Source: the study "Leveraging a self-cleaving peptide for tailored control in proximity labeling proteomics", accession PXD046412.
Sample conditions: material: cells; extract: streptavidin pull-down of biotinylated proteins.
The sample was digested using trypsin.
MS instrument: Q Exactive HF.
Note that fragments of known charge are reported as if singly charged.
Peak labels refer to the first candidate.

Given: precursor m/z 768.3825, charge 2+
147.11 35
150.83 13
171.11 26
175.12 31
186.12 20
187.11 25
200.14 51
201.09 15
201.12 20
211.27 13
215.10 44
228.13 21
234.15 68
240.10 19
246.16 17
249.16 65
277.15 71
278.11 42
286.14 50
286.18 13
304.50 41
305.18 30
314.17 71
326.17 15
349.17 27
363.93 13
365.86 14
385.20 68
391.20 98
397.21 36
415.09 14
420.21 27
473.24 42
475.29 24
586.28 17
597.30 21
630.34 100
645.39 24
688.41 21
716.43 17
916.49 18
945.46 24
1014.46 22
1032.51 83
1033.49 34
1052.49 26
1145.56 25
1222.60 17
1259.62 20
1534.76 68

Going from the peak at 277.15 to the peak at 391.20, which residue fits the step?
The residue matching the gap of 114.05 is asparagine (N), residue mass 114.04.

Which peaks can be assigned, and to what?
147.11: y1 +K
234.15: y2 +S
349.17: y3 +D
420.21: y4 +A
630.34: y6 +PL
945.46: y10
473.24: y10++
1032.51: y11 +S
1145.56: y12 +I
1259.62: y13 +N
277.15: b2 +IY
391.20: b3 +N
249.16: a2
397.21: internal PLAD

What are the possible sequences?
IYNISGNGSPLADSK, 90%

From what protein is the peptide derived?
Borealin (CDCA8, Q53HL2), residues 211 to 225.

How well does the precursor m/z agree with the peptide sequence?
-8.0 ppm, based on a calculated m/z of 768.3886.

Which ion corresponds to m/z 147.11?
The identity of the m/z 147.11 peak is y1: the last residue (K), charge 1+.

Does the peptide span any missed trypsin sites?
No, none.